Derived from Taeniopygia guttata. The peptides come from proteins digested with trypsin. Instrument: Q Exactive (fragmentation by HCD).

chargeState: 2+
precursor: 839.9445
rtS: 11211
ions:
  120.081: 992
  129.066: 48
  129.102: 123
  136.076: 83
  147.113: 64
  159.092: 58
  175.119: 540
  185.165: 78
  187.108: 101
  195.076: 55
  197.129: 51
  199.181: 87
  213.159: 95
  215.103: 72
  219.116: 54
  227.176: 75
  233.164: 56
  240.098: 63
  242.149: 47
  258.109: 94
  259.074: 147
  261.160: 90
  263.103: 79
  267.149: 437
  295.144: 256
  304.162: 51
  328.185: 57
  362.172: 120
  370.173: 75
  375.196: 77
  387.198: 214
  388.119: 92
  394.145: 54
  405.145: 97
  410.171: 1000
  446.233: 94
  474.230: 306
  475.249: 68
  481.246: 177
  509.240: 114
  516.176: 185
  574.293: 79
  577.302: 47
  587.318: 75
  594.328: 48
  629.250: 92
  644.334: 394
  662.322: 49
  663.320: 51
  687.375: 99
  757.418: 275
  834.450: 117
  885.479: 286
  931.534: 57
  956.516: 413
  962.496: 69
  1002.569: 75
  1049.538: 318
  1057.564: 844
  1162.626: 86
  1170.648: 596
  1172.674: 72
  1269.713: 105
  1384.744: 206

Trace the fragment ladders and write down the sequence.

Precursor m/z = 839.9445, charge = 2+, neutral mass = 1677.874 Da.

Here is the y series, read from the C-terminus and starting from water plus a proton (19.018):
y1 175.119: +156.101 = R
y3 387.198: +212.079 = possibly D + P
y4 474.230: +87.032 = S
y5 587.318: +113.088 = L/I
y6 644.334: +57.016 = G
y7 757.418: +113.084 = L/I
y8 885.479: +128.061 = Q
y9 956.516: +71.037 = A
y10 1057.564: +101.048 = T
y11 1170.648: +113.084 = L/I
y12 1269.713: +99.065 = V
y13 1384.744: +115.031 = D
The whole peptide (MH+) lies 294.14 above the last y ion, matching possibly F + F

b series, read from the N-terminus, starting from a proton (1.007):
b2 295.144: +294.137 = possibly F + F
b3 410.171: +115.027 = D
b4 509.240: +99.069 = V

Partial sequence: <294.137>DVLTAQLGLS<212.079>R. I and L are not distinguished.

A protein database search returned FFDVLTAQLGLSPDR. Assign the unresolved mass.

The gap of 294.137 is FF, calculated 294.137.
The gap of 212.079 is PD, calculated 212.080.
Peptide mass: 1677.873 Da (calculated).

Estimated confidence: high
Peak annotations:
F immonium: 120.081
y1: 175.119
int VL-CO: 185.165
int DV-CO: 187.108
int VL: 213.159
int DV: 215.103
int QL: 242.149
int FD: 263.103
a2: 267.149
b2: 295.144
int DVL: 328.185
int FDV: 362.172
y3-NH3: 370.173
y3: 387.198
b3: 410.171
y4: 474.230
a4: 481.246
b4: 509.240
y5: 587.318
y6: 644.334
y7: 757.418
y8: 885.479
y9: 956.516
y10: 1057.564
y11: 1170.648
y12: 1269.713
y13: 1384.744